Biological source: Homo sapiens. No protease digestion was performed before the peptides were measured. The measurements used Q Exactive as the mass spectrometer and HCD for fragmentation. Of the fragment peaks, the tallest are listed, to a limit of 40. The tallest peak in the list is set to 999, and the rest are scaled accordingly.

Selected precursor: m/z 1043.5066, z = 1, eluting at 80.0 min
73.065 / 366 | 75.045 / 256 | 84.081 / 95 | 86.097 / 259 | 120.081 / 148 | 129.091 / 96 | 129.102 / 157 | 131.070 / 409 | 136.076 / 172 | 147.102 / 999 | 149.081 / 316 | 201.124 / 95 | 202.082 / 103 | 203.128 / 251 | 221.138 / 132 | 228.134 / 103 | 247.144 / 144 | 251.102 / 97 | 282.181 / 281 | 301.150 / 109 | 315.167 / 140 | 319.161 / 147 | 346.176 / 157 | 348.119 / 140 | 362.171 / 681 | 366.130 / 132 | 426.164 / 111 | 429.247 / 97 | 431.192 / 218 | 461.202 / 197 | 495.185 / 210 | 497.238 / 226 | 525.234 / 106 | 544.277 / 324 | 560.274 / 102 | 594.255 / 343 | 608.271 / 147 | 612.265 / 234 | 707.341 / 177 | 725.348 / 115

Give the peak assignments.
[(319.161, "y3 +NSV"), (247.144, "b2 +VF"), (362.171, "b3 +D"), (525.234, "b4 +Y"), (612.265, "b5 +S"), (725.348, "b6 +I"), (301.150, "y3-H2O"), (594.255, "b5-H2O"), (707.341, "b6-H2O"), (497.238, "a4"), (315.167, "int(SIN)"), (348.119, "int(DYS-H2O)"), (366.130, "int(DYS)"), (426.164, "int(FDY)"), (86.097, "imm. L/I"), (120.081, "imm. F"), (136.076, "imm. Y")]

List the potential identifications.
VFDYSINSV
How sure: near certain
Alternatives: none found